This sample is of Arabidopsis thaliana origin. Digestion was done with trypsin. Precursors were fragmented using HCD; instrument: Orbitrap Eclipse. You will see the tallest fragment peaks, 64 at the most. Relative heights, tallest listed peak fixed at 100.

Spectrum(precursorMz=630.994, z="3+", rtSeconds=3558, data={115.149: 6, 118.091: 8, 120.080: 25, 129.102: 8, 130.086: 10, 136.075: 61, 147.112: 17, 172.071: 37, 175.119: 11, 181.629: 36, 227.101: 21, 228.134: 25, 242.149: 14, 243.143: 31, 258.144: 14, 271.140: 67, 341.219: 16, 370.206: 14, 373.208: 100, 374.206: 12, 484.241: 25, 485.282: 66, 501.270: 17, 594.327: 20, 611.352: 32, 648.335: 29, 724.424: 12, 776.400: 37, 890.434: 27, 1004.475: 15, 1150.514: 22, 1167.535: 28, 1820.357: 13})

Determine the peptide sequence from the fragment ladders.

The precursor's neutral mass is 1889.960 Da, given m/z 630.994 and charge 3+.

y-ion series, C-terminus onward, starting at 19.018 (water plus a proton):
y1 147.112: +128.094 = K
y3 373.208: +226.096 = perhaps E + P (order unknown)
y4 501.270: +128.062 = Q
y5 648.335: +147.065 = F
y6 776.400: +128.065 = Q
y7 890.434: +114.034 = N
y8 1004.475: +114.041 = N
y9 1167.535: +163.060 = Y
Subtract the last y ion from the whole peptide (MH+): 723.43 = a gap that this step does not resolve

b series from the N-terminal end, starting value H+ (1.007):
b2 172.071: +171.064 = perhaps G + N (order unknown)
b3 271.140: +99.069 = V
b4 370.206: +99.066 = V
b6 611.352: +241.146 = perhaps L/I + Q (order unknown)
b7 724.424: +113.072 = L/I

These singly charged ions give only part of the sequence: [171.064]VV[241.146]LYNNQFQ[226.096]K. L is written for L/I.

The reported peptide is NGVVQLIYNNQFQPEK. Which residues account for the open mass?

The gap of 171.064 is NG, calculated 171.064.
The gap of 241.146 is QL, calculated 241.143.
The gap of 226.096 is PE, calculated 226.095.
Calculated mass 1889.964 Da; observed 1889.960 Da.

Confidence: confident, 99%
Ion assignments: immonium F = 120.08, y1-H2O = 129.10, y1-NH3 = 130.09, immonium Y = 136.08, y1 = 147.11, b2 = 172.07, int(PE) = 227.10, int(VQ) = 228.13, int(QL) = 242.15, a3 = 243.14, y2-H2O = 258.14, b3 = 271.14, int(VQL) = 341.22, b4 = 370.21, y3 = 373.21, y4-NH3 = 484.24, y4 = 501.27, b6-NH3 = 594.33, b6 = 611.35, y5 = 648.34, b7 = 724.42, y6 = 776.40, y7 = 890.43, y8 = 1004.48, y9-NH3 = 1150.51, y9 = 1167.54